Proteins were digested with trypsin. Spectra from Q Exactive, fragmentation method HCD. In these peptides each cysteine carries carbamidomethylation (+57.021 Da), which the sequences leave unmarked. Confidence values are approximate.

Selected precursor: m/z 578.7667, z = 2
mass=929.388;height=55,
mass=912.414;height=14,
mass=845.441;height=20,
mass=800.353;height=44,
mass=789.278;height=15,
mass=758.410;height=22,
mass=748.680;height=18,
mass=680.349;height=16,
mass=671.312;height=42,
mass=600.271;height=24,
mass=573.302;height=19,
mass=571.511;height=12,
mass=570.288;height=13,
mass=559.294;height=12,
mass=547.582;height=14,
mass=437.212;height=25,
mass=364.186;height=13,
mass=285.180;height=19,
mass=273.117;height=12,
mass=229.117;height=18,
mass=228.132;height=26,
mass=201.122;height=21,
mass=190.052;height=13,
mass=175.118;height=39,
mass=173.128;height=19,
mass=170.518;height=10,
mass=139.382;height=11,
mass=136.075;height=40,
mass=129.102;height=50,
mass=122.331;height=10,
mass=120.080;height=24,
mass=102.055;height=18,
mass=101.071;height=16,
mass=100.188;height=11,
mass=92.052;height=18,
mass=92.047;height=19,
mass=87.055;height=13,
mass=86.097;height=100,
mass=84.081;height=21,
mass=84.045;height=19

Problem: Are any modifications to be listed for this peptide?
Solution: None to report.

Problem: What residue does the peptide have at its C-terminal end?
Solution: Arginine (R).

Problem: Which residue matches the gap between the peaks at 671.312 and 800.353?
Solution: The spacing of 129.041 matches glutamate (E), whose residue mass is 129.043.

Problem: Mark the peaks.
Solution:
m/z 175.118: y1 +R
m/z 437.212: y3 +FD
m/z 600.271: y4 +Y
m/z 671.312: y5 +A
m/z 800.353: y6 +E
m/z 929.388: y7 +E
m/z 228.132: b3 +AGV
m/z 273.117: y2-NH3
m/z 101.071: a2
m/z 84.045: Imm-E-H2O
m/z 102.055: Imm-E
m/z 120.080: Imm-F
m/z 136.075: Imm-Y

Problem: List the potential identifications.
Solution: AGVEEAYFDR
Confidence in the match: 99%

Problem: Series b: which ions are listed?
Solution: b3.

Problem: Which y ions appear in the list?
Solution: y1, y3, y4, y5, y6 and y7.

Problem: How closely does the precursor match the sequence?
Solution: That is an error of -0.7 ppm, since the calculated m/z is 578.7671.

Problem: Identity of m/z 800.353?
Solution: The peak at m/z 800.353 is assigned to y6, which represents the last 6 residues (EAYFDR), charge 1+.